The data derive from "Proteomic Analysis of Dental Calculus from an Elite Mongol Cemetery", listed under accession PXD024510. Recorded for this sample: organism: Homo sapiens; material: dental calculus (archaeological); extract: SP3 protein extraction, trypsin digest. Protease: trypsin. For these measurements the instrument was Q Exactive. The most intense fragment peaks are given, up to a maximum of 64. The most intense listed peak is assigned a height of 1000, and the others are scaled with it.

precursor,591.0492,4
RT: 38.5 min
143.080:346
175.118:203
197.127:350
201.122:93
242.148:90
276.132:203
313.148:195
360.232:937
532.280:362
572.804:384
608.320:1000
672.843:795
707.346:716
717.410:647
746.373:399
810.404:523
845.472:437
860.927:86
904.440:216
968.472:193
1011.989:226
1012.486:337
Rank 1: AAVPSGASTGAFEAVELRDGDKGR (almost certain, 99%)
Theoretical neutral mass: 2360.1721 Da; Matched intensity: 87%; Bond coverage: 14 of 23; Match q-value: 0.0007
Ion assignments:
143.080  b2
175.118  y1
197.127  internal VP
242.148  b3
276.132  internal GAF
313.148  internal PSGA
360.232  y3
532.280  y5
572.804  y10²⁺
608.320  y11²⁺
672.843  y12²⁺
707.346  y21³⁺
746.373  y13²⁺
810.404  y15²⁺
860.927  y16²⁺
904.440  y17²⁺
968.472  y19²⁺
1011.989  y20²⁺
1012.486  y20²⁺ iso1